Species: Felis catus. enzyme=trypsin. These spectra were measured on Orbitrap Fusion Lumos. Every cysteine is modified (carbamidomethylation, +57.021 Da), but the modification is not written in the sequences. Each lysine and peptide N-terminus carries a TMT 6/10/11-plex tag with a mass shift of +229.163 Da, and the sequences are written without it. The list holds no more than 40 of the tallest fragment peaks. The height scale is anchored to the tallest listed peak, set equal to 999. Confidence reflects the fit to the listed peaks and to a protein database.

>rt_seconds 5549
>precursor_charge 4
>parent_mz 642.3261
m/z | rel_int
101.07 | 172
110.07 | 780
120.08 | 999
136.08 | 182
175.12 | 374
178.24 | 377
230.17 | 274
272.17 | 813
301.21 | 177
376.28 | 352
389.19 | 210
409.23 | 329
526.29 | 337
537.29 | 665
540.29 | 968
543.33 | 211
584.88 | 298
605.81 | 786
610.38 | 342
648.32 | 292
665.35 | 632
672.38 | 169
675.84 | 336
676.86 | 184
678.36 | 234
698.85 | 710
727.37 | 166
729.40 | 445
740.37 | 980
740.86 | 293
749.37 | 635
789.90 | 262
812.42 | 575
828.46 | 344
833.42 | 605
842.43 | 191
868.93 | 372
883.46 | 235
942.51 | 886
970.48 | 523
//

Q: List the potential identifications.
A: AIEEGVNHMWTVSAFQQHPR
Chance of being right: 99%
Other possibilities: n/a

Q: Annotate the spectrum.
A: 101.07: imm(Q); 110.07: imm(H); 120.08: imm(F); 175.12: y1; 230.17: tag ion; 272.17: y2; 301.21: b1; 409.23: y3; 537.29: y4; 540.29: b8^2; 543.33: b3; 605.81: b9^2; 648.32: y5-17; 665.35: y5; 672.38: b4; 698.85: b10^2; 729.40: b5; 740.37: b11-18^2; 740.86: b11-17^2; 749.37: b11^2; 789.90: b12-18^2; 812.42: y6; 828.46: b6; 833.42: b13-18^2; 842.43: b13^2; 868.93: b14-18^2; 883.46: y7; 942.51: b7; 970.48: y8